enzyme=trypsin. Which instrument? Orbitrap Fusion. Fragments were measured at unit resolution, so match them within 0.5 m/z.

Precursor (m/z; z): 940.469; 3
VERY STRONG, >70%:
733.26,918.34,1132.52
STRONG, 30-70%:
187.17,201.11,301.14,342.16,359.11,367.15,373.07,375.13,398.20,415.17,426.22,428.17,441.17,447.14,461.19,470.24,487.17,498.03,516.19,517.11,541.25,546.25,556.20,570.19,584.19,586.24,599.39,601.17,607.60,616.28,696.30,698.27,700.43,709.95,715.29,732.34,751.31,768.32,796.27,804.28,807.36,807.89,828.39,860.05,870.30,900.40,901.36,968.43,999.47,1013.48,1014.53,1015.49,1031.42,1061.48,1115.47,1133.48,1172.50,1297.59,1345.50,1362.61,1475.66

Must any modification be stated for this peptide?
Yes. Mods: oxidation on M6.

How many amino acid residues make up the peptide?
25 residues long.

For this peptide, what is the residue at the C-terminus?
That is lysine (K).

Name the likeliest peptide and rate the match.
QTEQVM[Oxidation]ANLEAILTEANTNWSNVVK - confident, 99%

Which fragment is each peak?
359.11,b3
487.17,b4
546.25,y5
586.24,b5
715.29,b6-H2O or y6-NH3
732.34,y6
733.26,b6
804.28,b7
918.34,b8
1031.42,b9
1061.48,y9
1132.52,y10
1133.48,y10 isotope
1362.61,y12
1475.66,y13

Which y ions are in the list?
y5, y6, y9, y10, y12 and y13.

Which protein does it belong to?
Putative endoribonuclease L-PSP (Tery_2416, Q112E1), residues 54 to 78.

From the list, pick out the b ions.
b3, b4, b5, b6, b7, b8 and b9.